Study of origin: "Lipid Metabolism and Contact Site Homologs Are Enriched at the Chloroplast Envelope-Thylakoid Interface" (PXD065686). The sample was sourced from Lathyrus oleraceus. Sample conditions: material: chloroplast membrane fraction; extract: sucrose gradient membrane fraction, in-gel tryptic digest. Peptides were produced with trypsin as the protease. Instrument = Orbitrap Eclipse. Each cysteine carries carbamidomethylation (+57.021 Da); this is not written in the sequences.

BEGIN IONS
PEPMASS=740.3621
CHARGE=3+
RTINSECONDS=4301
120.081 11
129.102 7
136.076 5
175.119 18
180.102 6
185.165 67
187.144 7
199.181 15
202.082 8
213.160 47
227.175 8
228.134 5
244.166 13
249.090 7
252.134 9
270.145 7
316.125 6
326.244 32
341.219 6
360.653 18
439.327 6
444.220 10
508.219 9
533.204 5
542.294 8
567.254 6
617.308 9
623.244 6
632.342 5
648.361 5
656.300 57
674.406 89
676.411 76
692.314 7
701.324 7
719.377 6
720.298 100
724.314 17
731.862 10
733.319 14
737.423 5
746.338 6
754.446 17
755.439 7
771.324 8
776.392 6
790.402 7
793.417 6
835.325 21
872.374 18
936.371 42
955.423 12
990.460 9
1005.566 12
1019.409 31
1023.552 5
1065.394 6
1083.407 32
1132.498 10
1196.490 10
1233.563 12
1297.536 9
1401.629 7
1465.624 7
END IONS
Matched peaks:
- 175.12: y1
- 508.22: y4
- 623.24: y5
- 720.30: y6
- 360.65: y6^2
- 835.33: y7
- 936.37: y8
- 1083.41: y9
- 1196.49: y10
- 1297.54: y11
- 1465.62: y13
- 733.32: y13^2
- 213.16: b2
- 326.24: b3
- 439.33: b4
- 754.45: b7
- 444.22: y4-CH4SO
- 656.30: y6-CH4SO
- 771.32: y7-CH4SO
- 872.37: y8-CH4SO
- 1019.41: y9-CH4SO
- 1065.39: y9-H2O
- 533.20: y9-H2O^2
- 1132.50: y10-CH4SO
- 1401.63: y13-CH4SO
- 701.32: y13-CH4SO^2
- 724.31: y13-H2O^2
- 737.42: b7-NH3
- 1005.57: b10-H2O
- 185.17: a2
- 199.18: internal-IL-CO
- 202.08: internal-NS
- 227.18: internal-IL
- 228.13: internal-IN
- 249.09: internal-M(+15.99)T
- 252.13: internal-PAT-H2O
- 270.15: internal-PAT
- 316.13: internal-NSN
- 341.22: internal-LIN
Best candidate: VILINSNPATIM(+15.99)TDPDM(+15.99)ADR, probability 99%
Mods: oxidation on M12 and oxidation on M17
Monoisotopic mass: 2218.0610 Da
Error: +1.6 ppm
Bonds covered: 13 of 19
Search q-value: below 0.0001
Measured neutral mass: 2218.064 Da